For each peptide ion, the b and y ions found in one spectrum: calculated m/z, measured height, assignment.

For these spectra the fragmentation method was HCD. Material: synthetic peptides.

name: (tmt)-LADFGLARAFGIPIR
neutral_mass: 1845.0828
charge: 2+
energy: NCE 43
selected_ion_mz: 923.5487
MZ: [175.119,288.203,343.254,385.256,414.291,498.340,529.318,537.319,555.361,585.859,659.393,674.882,676.387,702.430,731.424,733.408,773.467,779.951,836.493,846.492,917.529,1073.630,1317.779,1348.757,1671.978]
abundance: [1000,30,610,340,210,40,880,30,110,50,540,130,120,120,70,270,190,30,30,180,90,30,40,50,30]
ann: ["y(1)","y(2)","b(1)","y(3)","b(2)","y(4)","b(3)","b(8)++","y(5)","y(11)++","y(12)++","b(11)++","b(4)","y(6)","b(12)++","b(5)","y(7)","b(13)++","b(14)++","b(6)","b(7)","b(8)","y(12)","b(11)","b(14)"]

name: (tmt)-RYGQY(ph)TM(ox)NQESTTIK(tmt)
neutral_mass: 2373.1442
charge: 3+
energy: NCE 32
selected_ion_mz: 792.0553
MZ: [193.639,275.171,295.707,303.682,367.711,376.276,386.271,489.226,489.360,518.298,539.750,549.335,590.407,606.356,613.267,670.289,691.455,734.318,778.487,798.839,842.355,892.879,907.530,943.403,977.444,994.947,999.945,1035.588,1078.492,1149.631,1225.527,1339.570]
abundance: [10,10,20,30,100,850,190,110,530,20,140,40,590,40,160,290,500,490,1000,600,110,30,380,20,40,20,20,70,80,60,30,30]
ann: ["b(1)++","b(2)++","y(3)++","b(3)++","b(4)++","y(1)","b(1)","b(5)++","y(2)","y(7)++","b(6)++","b(2)","y(3)","b(3)","b(7)++","b(8)++","y(4)","b(9)++","y(5)","b(10)++","b(11)++","b(12)++","y(6)","b(13)++","b(5)","y(14)++","b(14)++","y(7)","b(6)","y(8)","b(7)","b(8)"]

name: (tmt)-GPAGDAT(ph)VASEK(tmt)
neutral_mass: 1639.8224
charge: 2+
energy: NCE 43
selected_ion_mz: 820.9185
MZ: [287.192,376.276,384.244,455.282,505.318,512.303,592.350,627.330,663.387,698.367,762.456]
abundance: [600,670,100,260,180,160,320,1000,310,150,160]
ann: ["b(1)","y(1)","b(2)","b(3)","y(2)","b(4)","y(3)","b(5)","y(4)","b(6)","y(5)"]

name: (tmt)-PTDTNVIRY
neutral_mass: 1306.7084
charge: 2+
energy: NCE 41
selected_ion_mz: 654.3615
MZ: [182.081,338.182,428.271,451.266,543.298,550.335,563.825,644.345,664.378,758.388,765.425,857.457,880.452,981.500]
abundance: [50,50,80,60,470,50,40,230,50,1000,690,390,90,80]
ann: ["y(1)","y(2)","b(2)","y(3)","b(3)","y(4)","b(8)++","b(4)","y(5)","b(5)","y(6)","b(6)","y(7)","y(8)"]

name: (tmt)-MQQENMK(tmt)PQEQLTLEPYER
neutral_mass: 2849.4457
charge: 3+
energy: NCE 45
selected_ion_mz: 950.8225
MZ: [175.119,304.162,361.211,454.230,467.225,489.269,564.278,617.328,674.859,693.320,746.370,787.415,806.404,851.936,860.413,907.452,915.966,972.508,991.454,1020.536,1148.595,1277.637,1502.749]
abundance: [920,100,690,50,40,500,1000,310,210,80,360,40,60,70,510,90,50,30,210,50,60,40,70]
ann: ["y(1)","y(2)","b(1)","y(7)++","y(3)","b(2)","y(4)","b(3)","b(7)++","y(5)","b(4)","b(9)++","y(6)","b(10)++","b(5)","y(7)","b(11)++","b(12)++","b(6)","y(8)","y(9)","y(10)","y(12)"]

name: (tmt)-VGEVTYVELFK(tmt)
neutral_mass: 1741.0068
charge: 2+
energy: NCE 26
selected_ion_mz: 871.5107
MZ: [329.239,376.276,386.260,515.303,523.344,614.371,636.428,715.419,765.471,864.539,878.482,977.551,1027.603,1106.593,1128.650,1219.677,1227.719,1366.746,1413.783]
abundance: [780,1000,190,780,420,560,410,450,530,480,370,500,340,400,670,390,390,390,770]
ann: ["b(1)","y(1)","b(2)","b(3)","y(2)","b(4)","y(3)","b(5)","y(4)","y(5)","b(6)","b(7)","y(6)","b(8)","y(7)","b(9)","y(8)","b(10)","y(10)"]

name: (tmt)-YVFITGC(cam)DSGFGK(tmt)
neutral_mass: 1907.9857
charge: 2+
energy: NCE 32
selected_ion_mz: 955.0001
MZ: [376.276,393.234,433.297,492.302,580.366,637.387,639.370,724.419,752.454,839.446,853.502,910.524]
abundance: [260,1000,330,820,130,150,790,500,280,110,110,40]
ann: ["y(1)","b(1)","y(2)","b(2)","y(3)","y(4)","b(3)","y(5)","b(4)","y(6)","b(5)","b(6)"]

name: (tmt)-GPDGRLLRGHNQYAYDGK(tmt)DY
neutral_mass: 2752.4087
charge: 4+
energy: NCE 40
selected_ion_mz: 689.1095
MZ: [182.081,287.192,297.108,356.701,384.244,430.253,468.267,499.271,510.953,547.835,565.308,588.987,643.341,644.875,654.366,681.683,701.897,711.387,712.394,752.389,765.926,826.414,847.458,964.976,989.478,1021.518,1022.022,1050.532,1060.515,1223.578]
abundance: [20,90,20,60,20,30,150,1000,120,10,80,40,20,20,30,80,50,270,90,230,20,160,20,10,100,10,30,30,70,20]
ann: ["y(1)","b(1)","y(2)","b(5)++","b(2)","b(10)+++","b(11)+++","b(3)","b(12)+++","b(8)++","b(13)+++","b(14)+++","b(15)+++","b(10)++","y(3)","b(16)+++","b(11)++","y(4)","b(5)","y(17)+++","b(12)++","y(5)","b(13)++","y(14)++","y(6)","y(15)++","b(16)++","b(17)++","y(7)","y(8)"]

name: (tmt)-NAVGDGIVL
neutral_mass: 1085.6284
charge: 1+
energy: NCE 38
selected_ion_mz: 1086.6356
MZ: [231.170,344.213,415.250,514.319,571.340,686.367,743.389,856.473,955.541]
abundance: [10,690,1000,440,140,670,570,200,50]
ann: ["y(2)","b(1)","b(2)","b(3)","b(4)","b(5)","b(6)","b(7)","b(8)"]

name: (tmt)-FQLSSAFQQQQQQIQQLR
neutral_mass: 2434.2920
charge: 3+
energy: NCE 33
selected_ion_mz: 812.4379
MZ: [175.119,288.203,416.262,505.297,544.320,618.381,657.404,705.413,785.463,792.445,863.482,913.521,1010.551,1041.580,1138.609,1169.639,1266.668]
abundance: [500,250,375,125,500,250,375,250,500,375,1000,375,500,375,375,125,125]
ann: ["y(1)","y(2)","y(3)","b(2)","y(4)","b(3)","y(5)","b(4)","y(6)","b(5)","b(6)","y(7)","b(7)","y(8)","b(8)","y(9)","b(9)"]

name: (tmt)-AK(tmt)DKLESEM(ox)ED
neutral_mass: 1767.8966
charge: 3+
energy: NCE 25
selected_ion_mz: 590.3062
MZ: [134.045,263.087,410.123,451.297,507.839,539.165,572.361,615.877,626.197,680.398,753.916]
abundance: [70,160,250,130,280,40,1000,300,140,760,540]
ann: ["y(1)","y(2)","y(3)","b(4)++","b(5)++","y(4)","b(6)++","b(7)++","y(5)","b(8)++","b(9)++"]

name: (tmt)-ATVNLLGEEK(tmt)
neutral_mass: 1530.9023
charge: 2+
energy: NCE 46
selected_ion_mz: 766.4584
MZ: [301.207,376.276,402.255,501.323,505.318,615.366,616.358,634.361,691.382,728.450,804.466,841.534,917.551]
abundance: [740,500,770,370,260,1000,220,50,190,180,120,60,40]
ann: ["b(1)","y(1)","b(2)","b(3)","y(2)","b(4)","y(9)++","y(3)","y(4)","b(5)","y(5)","b(6)","y(6)"]